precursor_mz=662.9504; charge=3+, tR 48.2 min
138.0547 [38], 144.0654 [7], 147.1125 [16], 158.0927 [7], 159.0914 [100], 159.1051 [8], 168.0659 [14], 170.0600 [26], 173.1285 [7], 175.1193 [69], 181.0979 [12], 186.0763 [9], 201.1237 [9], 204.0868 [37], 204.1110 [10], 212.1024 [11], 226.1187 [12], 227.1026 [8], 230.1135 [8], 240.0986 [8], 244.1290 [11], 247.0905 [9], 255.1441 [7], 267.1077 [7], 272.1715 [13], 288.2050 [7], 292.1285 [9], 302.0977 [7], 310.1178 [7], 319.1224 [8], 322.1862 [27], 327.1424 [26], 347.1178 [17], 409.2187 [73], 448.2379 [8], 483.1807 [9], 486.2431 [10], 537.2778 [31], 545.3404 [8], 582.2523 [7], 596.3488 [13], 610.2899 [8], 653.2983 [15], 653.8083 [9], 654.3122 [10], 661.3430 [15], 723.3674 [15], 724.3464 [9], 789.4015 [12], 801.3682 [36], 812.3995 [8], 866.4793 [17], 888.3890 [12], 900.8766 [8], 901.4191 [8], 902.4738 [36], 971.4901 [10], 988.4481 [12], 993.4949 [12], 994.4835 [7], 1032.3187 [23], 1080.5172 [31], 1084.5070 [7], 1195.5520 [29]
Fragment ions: y1 (175.1193); y2 (322.1862); y3 (409.2187); y4 (537.2778); y8 (988.4481); y15²⁺ (900.8766); b2 (347.1178); y1-NH3 (158.0927); a2 (319.1224); int SEHE (483.1807); W immonium (159.0914)
First choice: WC[+57.0215]AVSEHEATKC[+47.9847]QSFR
Match probability: 0.35
Measured neutral mass: 1985.829 Da

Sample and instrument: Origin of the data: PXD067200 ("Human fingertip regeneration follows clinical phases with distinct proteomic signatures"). organism=Homo sapiens. Sample details: material: wound fluid; clinical group: fingertip amputation wound; treatment: silicone finger cap. Cleavage enzyme: trypsin. MS/MS acquired on Q Exactive HF.